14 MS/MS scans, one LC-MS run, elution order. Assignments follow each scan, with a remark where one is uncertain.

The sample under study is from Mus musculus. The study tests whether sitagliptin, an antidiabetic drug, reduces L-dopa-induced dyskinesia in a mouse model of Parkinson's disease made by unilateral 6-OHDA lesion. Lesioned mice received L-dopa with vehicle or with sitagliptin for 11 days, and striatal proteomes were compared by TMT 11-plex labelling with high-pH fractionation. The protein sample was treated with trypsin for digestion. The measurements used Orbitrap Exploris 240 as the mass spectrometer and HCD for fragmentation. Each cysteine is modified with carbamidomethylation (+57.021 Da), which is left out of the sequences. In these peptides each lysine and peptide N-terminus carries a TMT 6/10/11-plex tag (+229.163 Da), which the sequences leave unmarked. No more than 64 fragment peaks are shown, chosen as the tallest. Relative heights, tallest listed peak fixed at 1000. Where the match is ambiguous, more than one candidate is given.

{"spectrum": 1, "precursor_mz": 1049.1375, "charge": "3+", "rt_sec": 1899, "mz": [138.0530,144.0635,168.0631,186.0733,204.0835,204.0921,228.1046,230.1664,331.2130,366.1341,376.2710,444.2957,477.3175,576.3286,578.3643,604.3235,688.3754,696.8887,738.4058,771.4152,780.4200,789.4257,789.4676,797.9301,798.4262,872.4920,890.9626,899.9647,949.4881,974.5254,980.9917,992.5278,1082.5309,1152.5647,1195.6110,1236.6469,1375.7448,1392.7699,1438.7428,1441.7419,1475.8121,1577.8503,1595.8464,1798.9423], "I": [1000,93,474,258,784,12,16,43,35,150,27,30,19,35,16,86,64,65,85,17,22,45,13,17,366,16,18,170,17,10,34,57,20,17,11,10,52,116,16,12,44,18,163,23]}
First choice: TLCPNTTK, glycosylated (about 1753 Da of glycan, composition uncertain) - 0.90
Ion assignments: 138.0530 ox HexNAc fragment, 144.0635 ox HexNAc fragment, 168.0631 ox HexNAc-2H2O, 186.0733 ox HexNAc-H2O, 204.0835 ox HexNAc, 230.1664 intact tag, 331.2130 b1, 366.1341 ox HexHexNAc, 376.2710 y1, 444.2957 b2, 477.3175 y2, 576.3286 a3, 578.3643 y3, 604.3235 b3, 696.8887 Y0 2+, 789.4676 y5, 798.4262 Y1 2+, 899.9647 Y2 2+, 949.4881 y6, 980.9917 Y3 2+, 1392.7699 Y0, 1595.8464 Y1, 1798.9423 Y2

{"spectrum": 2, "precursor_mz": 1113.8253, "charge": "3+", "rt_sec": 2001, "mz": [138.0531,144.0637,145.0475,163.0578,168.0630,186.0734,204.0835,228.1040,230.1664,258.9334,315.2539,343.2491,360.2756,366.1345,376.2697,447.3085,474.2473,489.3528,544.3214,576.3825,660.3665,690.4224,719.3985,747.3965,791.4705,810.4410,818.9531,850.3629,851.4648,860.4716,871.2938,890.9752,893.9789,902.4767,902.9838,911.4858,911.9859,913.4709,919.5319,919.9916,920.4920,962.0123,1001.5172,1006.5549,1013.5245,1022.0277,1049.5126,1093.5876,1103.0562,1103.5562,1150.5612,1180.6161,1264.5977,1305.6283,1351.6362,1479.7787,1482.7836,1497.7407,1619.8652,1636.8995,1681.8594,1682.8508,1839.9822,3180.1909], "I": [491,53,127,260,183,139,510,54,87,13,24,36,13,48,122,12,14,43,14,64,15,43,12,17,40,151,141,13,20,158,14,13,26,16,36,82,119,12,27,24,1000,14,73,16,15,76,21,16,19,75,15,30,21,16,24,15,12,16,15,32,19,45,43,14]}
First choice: LNSSSQTNSLK plus an N-glycan near 1703 Da; its composition is open - 0.90
Ion assignments: 138.0531 ox HexNAc fragment, 144.0637 ox HexNAc fragment, 168.0630 ox HexNAc-2H2O, 186.0734 ox HexNAc-H2O, 204.0835 ox HexNAc, 230.1664 intact tag, 315.2539 a1, 343.2491 b1, 366.1345 ox HexHexNAc, 376.2697 y1, 489.3528 y2, 544.3214 b3, 576.3825 y3, 690.4224 y4, 791.4705 y5, 818.9531 Y0 2+, 919.5319 y6, 920.4920 Y1 2+, 1006.5549 y7, 1022.0277 Y2 2+, 1093.5876 y8, 1103.0562 Y3 2+, 1180.6161 y9, 1636.8995 Y0, 1839.9822 Y1

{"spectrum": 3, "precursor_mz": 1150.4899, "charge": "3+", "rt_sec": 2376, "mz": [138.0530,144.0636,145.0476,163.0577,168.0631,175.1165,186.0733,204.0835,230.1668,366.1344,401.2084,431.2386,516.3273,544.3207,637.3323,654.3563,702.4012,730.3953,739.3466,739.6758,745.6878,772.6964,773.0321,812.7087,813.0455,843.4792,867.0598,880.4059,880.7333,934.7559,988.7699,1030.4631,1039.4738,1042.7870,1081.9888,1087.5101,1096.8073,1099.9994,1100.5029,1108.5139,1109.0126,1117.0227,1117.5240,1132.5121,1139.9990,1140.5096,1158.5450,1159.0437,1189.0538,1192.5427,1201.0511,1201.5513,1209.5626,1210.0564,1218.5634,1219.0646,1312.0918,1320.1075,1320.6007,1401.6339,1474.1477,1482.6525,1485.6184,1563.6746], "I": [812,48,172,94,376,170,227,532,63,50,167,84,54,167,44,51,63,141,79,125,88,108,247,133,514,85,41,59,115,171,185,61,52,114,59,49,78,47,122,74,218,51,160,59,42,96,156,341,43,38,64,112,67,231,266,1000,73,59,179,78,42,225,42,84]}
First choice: GGSLWLNCSTNCPRPER, glycosylated (about 1216 Da of glycan, composition uncertain) - 0.90
Ion assignments: 138.0530 ox HexNAc fragment, 144.0636 ox HexNAc fragment, 168.0631 ox HexNAc-2H2O, 175.1165 y1, 186.0733 ox HexNAc-H2O, 204.0835 ox HexNAc, 230.1668 intact tag, 366.1344 ox HexHexNAc, 401.2084 y3, 431.2386 b3, 516.3273 a4, 544.3207 b4, 637.3323 y5-NH3, 654.3563 y5, 702.4012 a5, 730.3953 b5, 812.7087 Y1 3+, 843.4792 b6, 880.4059 Y2 3+, 880.7333 Y2 3+ isotope, 1117.0227 Y0 2+, 1218.5634 Y1 2+, 1320.1075 Y2 2+, 1320.6007 Y2 2+ isotope

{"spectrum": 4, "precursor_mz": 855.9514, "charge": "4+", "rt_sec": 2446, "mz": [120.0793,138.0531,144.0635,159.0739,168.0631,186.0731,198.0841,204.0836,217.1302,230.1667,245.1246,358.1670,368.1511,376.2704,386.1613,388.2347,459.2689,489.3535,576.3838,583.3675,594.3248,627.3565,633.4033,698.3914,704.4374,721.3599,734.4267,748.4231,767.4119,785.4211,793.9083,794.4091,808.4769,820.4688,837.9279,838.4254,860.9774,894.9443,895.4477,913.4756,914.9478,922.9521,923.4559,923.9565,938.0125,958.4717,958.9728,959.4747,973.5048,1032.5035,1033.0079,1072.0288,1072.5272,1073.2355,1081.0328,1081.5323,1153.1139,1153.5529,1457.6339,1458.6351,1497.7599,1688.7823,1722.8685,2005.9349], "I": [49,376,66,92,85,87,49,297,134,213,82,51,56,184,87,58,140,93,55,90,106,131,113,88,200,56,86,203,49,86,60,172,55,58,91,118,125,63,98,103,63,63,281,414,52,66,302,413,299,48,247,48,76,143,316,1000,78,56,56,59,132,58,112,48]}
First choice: unidentified

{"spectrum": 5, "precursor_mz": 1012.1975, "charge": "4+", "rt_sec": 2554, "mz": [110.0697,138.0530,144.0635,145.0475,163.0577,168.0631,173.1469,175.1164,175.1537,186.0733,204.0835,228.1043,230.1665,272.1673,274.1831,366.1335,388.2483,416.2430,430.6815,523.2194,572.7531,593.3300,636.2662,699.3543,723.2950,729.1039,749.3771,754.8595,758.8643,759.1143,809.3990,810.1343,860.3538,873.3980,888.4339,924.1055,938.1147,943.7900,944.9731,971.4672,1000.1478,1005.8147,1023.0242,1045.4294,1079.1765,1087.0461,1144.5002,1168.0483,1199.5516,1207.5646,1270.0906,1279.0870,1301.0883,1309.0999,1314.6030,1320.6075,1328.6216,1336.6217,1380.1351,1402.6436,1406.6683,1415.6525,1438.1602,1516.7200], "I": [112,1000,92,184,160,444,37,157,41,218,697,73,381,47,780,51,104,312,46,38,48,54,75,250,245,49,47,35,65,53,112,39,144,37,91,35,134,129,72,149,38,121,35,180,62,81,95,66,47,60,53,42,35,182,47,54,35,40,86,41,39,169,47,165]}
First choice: WPADKENDTGIVGQHSSCDVR plus an N-glycan near 1216 Da; its composition is open - 0.90
Ion assignments: 110.0697 immonium H, 138.0530 ox HexNAc fragment, 144.0635 ox HexNAc fragment, 168.0631 ox HexNAc-2H2O, 175.1164 y1, 186.0733 ox HexNAc-H2O, 204.0835 ox HexNAc, 230.1665 intact tag, 274.1831 y2, 366.1335 ox HexHexNAc, 388.2483 a1, 416.2430 b1, 430.6815 y7 2+, 523.2194 y9 2+, 572.7531 y10 2+, 593.3300 b6 2+, 636.2662 y5, 699.3543 b4, 723.2950 y6, 749.3771 b9-H2O 2+, 758.8643 Y1 4+, 759.1143 Y1 4+ isotope, 860.3538 y7, 943.7900 Y0 3+, 1045.4294 y9, 1079.1765 Y2 3+, 1144.5002 y10, 1207.5646 y20 2+, 1270.0906 b19-NH3 2+, 1314.6030 y12, 1415.6525 y13, 1516.7200 Y1 2+

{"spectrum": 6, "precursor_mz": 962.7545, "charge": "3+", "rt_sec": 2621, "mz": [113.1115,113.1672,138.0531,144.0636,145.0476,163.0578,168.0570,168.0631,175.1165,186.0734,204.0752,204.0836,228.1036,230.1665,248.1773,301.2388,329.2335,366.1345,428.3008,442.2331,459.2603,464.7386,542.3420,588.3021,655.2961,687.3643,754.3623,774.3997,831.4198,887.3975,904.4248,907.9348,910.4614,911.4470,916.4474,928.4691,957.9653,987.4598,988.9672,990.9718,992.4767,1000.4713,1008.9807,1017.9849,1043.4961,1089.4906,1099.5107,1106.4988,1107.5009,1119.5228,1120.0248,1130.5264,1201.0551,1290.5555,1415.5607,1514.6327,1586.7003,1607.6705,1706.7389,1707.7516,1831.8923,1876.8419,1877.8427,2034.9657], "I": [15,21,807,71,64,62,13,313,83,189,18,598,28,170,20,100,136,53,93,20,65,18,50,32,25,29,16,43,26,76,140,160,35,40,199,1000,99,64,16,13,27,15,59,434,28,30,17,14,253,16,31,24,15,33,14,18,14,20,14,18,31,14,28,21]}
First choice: VVNCSDPGSVENAVR with an N-glycan of about 1054 Da, composition not settled - 0.90
Ion assignments: 138.0531 ox HexNAc fragment, 144.0636 ox HexNAc fragment, 168.0631 ox HexNAc-2H2O, 175.1165 y1, 186.0734 ox HexNAc-H2O, 204.0836 ox HexNAc, 230.1665 intact tag, 301.2388 a1, 329.2335 b1, 366.1345 ox HexHexNAc, 428.3008 b2, 442.2331 y4-NH3, 459.2603 y4, 464.7386 y9 2+, 542.3420 b3, 588.3021 y5, 774.3997 y7, 831.4198 y8, 887.3975 b6-NH3, 904.4248 b6, 910.4614 y9-H2O, 911.4470 y9-NH3, 916.4474 Y0 2+, 928.4691 y9, 1017.9849 Y1 2+, 1043.4961 y10, 1119.5228 Y2 2+, 1120.0248 Y2 2+ isotope, 1130.5264 y11, 1290.5555 y12, 1831.8923 Y0, 2034.9657 Y1

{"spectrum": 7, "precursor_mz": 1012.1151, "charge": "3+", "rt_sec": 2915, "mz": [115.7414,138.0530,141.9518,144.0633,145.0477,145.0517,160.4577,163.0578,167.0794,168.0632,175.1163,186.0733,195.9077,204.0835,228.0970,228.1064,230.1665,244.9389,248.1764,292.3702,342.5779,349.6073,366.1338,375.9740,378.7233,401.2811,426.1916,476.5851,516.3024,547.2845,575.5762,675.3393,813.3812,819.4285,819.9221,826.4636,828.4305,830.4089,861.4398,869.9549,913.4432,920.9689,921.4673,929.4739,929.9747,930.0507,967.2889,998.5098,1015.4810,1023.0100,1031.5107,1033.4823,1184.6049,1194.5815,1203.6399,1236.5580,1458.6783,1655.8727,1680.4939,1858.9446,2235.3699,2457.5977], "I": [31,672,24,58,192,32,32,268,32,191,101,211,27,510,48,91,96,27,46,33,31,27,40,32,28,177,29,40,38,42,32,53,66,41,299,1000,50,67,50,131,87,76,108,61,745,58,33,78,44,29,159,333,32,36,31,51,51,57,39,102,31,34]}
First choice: NQSVGDPNVDLIR plus an N-glycan near 1378 Da; its composition is open - 0.90
Ion assignments: 138.0530 ox HexNAc fragment, 144.0633 ox HexNAc fragment, 168.0632 ox HexNAc-2H2O, 175.1163 y1, 186.0733 ox HexNAc-H2O, 204.0835 ox HexNAc, 230.1665 intact tag, 366.1338 ox HexHexNAc, 401.2811 y3, 426.1916 internal DPNV, 813.3812 b6-NH3, 826.4636 y7, 830.4089 b6, 929.9747 Y1 2+, 998.5098 y9, 1031.5107 Y2 2+, 1184.6049 y11, 1655.8727 Y0, 1858.9446 Y1

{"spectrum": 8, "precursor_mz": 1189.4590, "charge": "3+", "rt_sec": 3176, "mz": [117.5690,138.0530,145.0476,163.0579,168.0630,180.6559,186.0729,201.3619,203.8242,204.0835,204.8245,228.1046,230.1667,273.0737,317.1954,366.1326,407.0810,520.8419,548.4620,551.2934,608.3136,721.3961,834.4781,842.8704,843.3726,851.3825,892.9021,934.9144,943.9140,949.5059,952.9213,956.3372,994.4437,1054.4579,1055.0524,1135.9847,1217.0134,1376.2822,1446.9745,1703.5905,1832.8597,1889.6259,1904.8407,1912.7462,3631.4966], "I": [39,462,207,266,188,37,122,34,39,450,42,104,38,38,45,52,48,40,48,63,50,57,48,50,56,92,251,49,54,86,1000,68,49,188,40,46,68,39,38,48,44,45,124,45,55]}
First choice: SFSGLLDCGNCSR, glycosylated (about 1865 Da of glycan, composition uncertain) - 0.90
Ion assignments: 138.0530 ox HexNAc fragment, 168.0630 ox HexNAc-2H2O, 186.0729 ox HexNAc-H2O, 204.0835 ox HexNAc, 230.1667 intact tag, 366.1326 ox HexHexNAc, 551.2934 b3, 608.3136 b4, 721.3961 b5, 834.4781 b6, 851.3825 Y0 2+, 949.5059 b7, 952.9213 Y1 2+, 1054.4579 Y2 2+, 1904.8407 Y1

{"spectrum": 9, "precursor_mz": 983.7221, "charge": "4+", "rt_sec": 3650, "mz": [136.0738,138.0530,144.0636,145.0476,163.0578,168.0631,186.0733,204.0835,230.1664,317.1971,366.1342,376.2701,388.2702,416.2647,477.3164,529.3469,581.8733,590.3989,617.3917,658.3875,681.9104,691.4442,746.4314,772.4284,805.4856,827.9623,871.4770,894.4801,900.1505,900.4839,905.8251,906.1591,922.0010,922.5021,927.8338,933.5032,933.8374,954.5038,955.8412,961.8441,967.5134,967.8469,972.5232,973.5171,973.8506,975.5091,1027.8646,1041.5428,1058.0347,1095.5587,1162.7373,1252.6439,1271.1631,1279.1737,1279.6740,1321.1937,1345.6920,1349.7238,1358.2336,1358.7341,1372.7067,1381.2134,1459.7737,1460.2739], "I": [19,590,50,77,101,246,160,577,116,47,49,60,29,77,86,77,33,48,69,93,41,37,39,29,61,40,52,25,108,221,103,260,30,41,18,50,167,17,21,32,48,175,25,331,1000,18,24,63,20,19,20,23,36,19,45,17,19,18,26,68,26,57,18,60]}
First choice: SVLENTTSYEEAKNTLTK plus an N-glycan near 1216 Da; its composition is open - 0.90
Ion assignments: 136.0738 immonium Y, 138.0530 ox HexNAc fragment, 144.0636 ox HexNAc fragment, 168.0631 ox HexNAc-2H2O, 186.0733 ox HexNAc-H2O, 204.0835 ox HexNAc, 230.1664 intact tag, 317.1971 b1, 366.1342 ox HexHexNAc, 376.2701 y1, 388.2702 a2, 416.2647 b2, 477.3164 y2, 529.3469 b3, 581.8733 y6 2+, 590.3989 y3, 617.3917 y7 2+, 658.3875 b4, 681.9104 y8 2+, 691.4442 y4, 746.4314 y9 2+, 772.4284 b5, 805.4856 y5, 827.9623 y10 2+, 871.4770 y11 2+, 905.8251 Y0 3+, 906.1591 Y0 3+ isotope, 922.0010 y12 2+, 922.5021 y12 2+ isotope, 972.5232 y13 2+, 973.5171 Y1 3+, 973.8506 Y1 3+ isotope, 1162.7373 y6, 1358.2336 Y0 2+, 1358.7341 Y0 2+ isotope, 1459.7737 Y1 2+, 1460.2739 Y1 2+ isotope

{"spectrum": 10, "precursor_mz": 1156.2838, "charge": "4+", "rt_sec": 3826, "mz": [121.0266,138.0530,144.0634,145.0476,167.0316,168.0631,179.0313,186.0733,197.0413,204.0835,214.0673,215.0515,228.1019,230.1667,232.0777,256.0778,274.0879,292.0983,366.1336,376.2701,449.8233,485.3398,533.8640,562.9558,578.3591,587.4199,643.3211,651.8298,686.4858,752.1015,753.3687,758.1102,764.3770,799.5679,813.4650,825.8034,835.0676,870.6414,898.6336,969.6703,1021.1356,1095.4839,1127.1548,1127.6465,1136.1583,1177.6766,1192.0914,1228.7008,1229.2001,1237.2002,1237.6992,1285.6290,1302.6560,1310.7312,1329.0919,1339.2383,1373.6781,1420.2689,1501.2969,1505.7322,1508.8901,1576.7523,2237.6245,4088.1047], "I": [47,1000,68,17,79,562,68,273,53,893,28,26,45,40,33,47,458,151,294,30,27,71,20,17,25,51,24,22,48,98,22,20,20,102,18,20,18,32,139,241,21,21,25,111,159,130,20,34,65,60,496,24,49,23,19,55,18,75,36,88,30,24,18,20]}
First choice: KVLVAPPSEEANTTK with an N-glycan of about 2351 Da, composition not settled - 0.90
Ion assignments: 138.0530 ox HexNAc fragment, 144.0634 ox HexNAc fragment, 168.0631 ox HexNAc-2H2O, 186.0733 ox HexNAc-H2O, 204.0835 ox HexNAc, 230.1667 intact tag, 366.1336 ox HexHexNAc, 376.2701 y1, 449.8233 b4 2+, 485.3398 b5 2+, 533.8640 b6 2+, 587.4199 b1, 643.3211 y10-NH3 2+, 651.8298 y10 2+, 686.4858 b2, 799.5679 b3, 870.6414 a4, 898.6336 b4, 969.6703 b5, 1136.1583 Y0 2+, 1237.6992 Y1 2+, 1285.6290 y10-NH3, 1302.6560 y10, 1339.2383 Y2 2+, 1420.2689 Y3 2+, 1501.2969 Y4 2+, 1508.8901 b10

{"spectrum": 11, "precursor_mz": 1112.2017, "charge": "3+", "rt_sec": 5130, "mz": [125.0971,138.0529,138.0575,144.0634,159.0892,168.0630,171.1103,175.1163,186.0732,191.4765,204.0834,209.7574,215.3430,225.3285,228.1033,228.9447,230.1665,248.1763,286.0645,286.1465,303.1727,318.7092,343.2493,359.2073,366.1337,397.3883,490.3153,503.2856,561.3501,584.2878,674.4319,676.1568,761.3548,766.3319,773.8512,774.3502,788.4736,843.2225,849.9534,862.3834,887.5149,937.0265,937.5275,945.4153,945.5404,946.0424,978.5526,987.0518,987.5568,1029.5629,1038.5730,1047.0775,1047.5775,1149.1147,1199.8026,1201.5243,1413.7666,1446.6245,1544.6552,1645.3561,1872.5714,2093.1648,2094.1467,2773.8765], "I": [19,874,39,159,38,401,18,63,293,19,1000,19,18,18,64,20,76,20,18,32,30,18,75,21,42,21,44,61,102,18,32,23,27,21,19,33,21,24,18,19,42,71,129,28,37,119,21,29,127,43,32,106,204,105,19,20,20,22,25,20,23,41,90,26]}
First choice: LFALNNTTGLITVQR carrying about 1444 Da of N-glycan of unsettled composition - 0.90
Ion assignments: 138.0529 ox HexNAc fragment, 144.0634 ox HexNAc fragment, 168.0630 ox HexNAc-2H2O, 171.1103 internal GL, 175.1163 y1, 186.0732 ox HexNAc-H2O, 204.0834 ox HexNAc, 230.1665 intact tag, 286.1465 y2-NH3, 303.1727 y2, 343.2493 b1, 366.1337 ox HexHexNAc, 490.3153 b2, 503.2856 y4, 561.3501 b3, 674.4319 b4, 788.4736 b5, 887.5149 y8, 945.5404 Y0 2+, 1047.0775 Y1 2+, 1047.5775 Y1 2+ isotope, 2093.1648 Y1

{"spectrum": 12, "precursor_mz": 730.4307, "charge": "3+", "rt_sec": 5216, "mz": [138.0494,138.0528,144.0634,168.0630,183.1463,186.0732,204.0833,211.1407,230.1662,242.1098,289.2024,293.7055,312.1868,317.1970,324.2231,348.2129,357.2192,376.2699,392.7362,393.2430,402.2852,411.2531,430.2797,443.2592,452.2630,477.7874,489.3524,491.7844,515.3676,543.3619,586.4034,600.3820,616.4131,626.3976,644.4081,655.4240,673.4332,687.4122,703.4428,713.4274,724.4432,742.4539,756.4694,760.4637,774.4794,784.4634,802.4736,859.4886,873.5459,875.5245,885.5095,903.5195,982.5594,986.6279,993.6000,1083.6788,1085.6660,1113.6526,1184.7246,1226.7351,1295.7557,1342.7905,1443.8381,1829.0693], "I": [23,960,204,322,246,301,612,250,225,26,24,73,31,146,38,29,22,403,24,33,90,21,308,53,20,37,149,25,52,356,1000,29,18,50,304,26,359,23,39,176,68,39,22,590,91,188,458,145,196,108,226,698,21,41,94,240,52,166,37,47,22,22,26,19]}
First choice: SIITSATPLISSPLK plus O-linked sugar of composition HexNAc1 (+203.079 Da), site not determined - 0.90
Ion assignments: 138.0528 ox HexNAc fragment, 144.0634 ox HexNAc fragment, 168.0630 ox HexNAc-2H2O, 183.1463 internal PL-CO, 186.0732 ox HexNAc-H2O, 204.0833 ox HexNAc, 211.1407 internal PL, 230.1662 intact tag, 289.2024 a1, 293.7055 y3 2+, 312.1868 internal TPL, 317.1970 b1, 324.2231 internal PLI, 376.2699 y1, 402.2852 a2, 411.2531 internal PLIS, 430.2797 b2, 489.3524 y2, 515.3676 a3, 543.3619 b3, 586.4034 y3, 616.4131 a4, 626.3976 b4-H2O, 644.4081 b4, 655.4240 y4-H2O, 673.4332 y4, 713.4274 b5-H2O, 742.4539 y5-H2O, 760.4637 y5, 774.4794 a6, 784.4634 b6-H2O, 802.4736 b6, 873.5459 y6, 875.5245 a7, 885.5095 b7-H2O, 903.5195 b7, 982.5594 b8-H2O, 986.6279 y7, 993.6000 Y0 2+, 1083.6788 y8, 1113.6526 b9, 1184.7246 y9, 1226.7351 b10, 1295.7557 b11-H2O, 1342.7905 y11, 1443.8381 y12

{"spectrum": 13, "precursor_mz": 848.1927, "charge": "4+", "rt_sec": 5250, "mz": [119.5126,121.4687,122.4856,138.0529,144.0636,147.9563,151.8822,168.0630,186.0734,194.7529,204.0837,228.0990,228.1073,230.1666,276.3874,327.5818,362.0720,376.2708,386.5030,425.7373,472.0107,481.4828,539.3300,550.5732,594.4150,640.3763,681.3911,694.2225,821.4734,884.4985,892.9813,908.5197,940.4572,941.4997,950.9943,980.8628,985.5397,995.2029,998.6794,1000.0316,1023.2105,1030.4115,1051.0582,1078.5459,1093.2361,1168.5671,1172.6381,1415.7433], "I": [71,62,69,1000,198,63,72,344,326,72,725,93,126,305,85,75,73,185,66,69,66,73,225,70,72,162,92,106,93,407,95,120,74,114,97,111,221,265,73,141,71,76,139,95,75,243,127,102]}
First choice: no reliable match

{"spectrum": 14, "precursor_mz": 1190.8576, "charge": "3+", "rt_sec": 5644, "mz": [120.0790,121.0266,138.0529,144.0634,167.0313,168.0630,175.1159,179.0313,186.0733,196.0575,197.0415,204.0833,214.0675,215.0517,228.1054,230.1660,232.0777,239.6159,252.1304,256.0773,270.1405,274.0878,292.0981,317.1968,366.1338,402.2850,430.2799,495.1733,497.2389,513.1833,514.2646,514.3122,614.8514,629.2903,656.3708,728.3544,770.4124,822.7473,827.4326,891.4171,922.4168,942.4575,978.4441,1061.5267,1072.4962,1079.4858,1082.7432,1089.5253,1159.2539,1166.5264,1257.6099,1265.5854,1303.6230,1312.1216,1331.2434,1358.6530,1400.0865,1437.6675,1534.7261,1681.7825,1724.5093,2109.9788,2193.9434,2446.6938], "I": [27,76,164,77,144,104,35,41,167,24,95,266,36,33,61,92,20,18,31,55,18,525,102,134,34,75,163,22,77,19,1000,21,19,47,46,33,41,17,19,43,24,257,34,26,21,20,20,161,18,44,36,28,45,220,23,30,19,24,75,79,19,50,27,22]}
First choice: SLPENGDFPATVSTSYVDPNQR with O-linked sugar of composition HexNAc1Hex1NeuAc2 (+947.323 Da) (unlocalised) - 0.90
Ion assignments: 120.0790 immonium F, 138.0529 ox HexNAc fragment, 144.0634 ox HexNAc fragment, 168.0630 ox HexNAc-2H2O, 175.1159 y1, 186.0733 ox HexNAc-H2O, 204.0833 ox HexNAc, 230.1660 intact tag, 252.1304 internal PAT-H2O, 270.1405 internal PAT, 274.0878 ox NeuAc-H2O, 292.0981 ox NeuAc, 317.1968 b1, 366.1338 ox HexHexNAc, 402.2850 a2, 430.2799 b2, 497.2389 y4-NH3, 513.1833 internal PENGD, 514.2646 y4, 629.2903 y5, 656.3708 b4, 728.3544 y6, 770.4124 b5, 827.4326 b6, 891.4171 y7, 942.4575 b7, 1061.5267 a8, 1072.4962 b8-NH3, 1089.5253 b8, 1166.5264 y10, 1257.6099 b10, 1312.1216 Y0 2+, 1358.6530 b11, 1534.7261 y14, 2109.9788 b18